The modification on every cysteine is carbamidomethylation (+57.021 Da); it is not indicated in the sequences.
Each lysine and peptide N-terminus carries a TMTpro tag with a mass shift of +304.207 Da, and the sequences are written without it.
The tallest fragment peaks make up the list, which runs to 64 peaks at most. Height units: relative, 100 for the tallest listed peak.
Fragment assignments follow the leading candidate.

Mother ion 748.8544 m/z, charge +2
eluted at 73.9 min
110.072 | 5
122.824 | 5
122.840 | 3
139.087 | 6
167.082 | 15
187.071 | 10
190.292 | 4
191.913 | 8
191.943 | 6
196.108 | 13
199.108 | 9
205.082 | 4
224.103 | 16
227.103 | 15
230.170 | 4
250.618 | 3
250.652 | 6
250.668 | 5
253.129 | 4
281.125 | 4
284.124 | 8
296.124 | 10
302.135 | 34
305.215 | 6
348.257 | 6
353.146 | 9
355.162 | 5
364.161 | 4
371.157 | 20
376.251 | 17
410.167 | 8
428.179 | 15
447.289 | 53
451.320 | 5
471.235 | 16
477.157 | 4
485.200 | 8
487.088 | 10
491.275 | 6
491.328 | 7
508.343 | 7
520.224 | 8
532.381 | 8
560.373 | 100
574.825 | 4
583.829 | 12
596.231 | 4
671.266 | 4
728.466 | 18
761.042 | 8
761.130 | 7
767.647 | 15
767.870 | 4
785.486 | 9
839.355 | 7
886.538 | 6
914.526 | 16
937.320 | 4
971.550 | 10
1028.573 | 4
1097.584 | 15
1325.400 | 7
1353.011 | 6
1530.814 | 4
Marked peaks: 560.37 -> b3, 447.29 -> b2, 302.14 -> y3, 371.16 -> y4-H3PO4, 728.47 -> b5, 376.25 -> b1, 914.53 -> b7, 227.10 -> int PE, 428.18 -> y5-H3PO4, 1097.58 -> b10-H3PO4, 971.55 -> b8, 187.07 -> y2-H2O, 785.49 -> b6, 199.11 -> int PE-CO, 532.38 -> a3, 485.20 -> y6-H3PO4, 284.12 -> y3-H2O, 839.36 -> y10-H3PO4, 348.26 -> a1, 305.22 -> tag ion, 886.54 -> a7, 355.16 -> int PAGE, 205.08 -> y2, 1028.57 -> b9, 671.27 -> y8-H3PO4
Plausible peptides:
  AALPAGEGGS[Phospho]PEG [high, 99%]
PTMs: phosphorylation on S10
Elemental formula: C54[13C]7H99N14[15N]2O25P
Theoretical neutral mass: 1495.6880 Da
Backbone bonds with an ion: 10 of 12
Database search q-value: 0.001
Order not fixed by the main ion series: P4-A5, E12-G13

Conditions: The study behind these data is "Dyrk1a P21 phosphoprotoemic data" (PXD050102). Sample source (organism): Mus musculus. Experimental condition: material: whole brain; time: postnatal day 21; extract: phosphopeptide immunoaffinity enrichment. Proteins were digested with trypsin. Tandem mass spectra were obtained on Orbitrap Fusion by means of HCD fragmentation.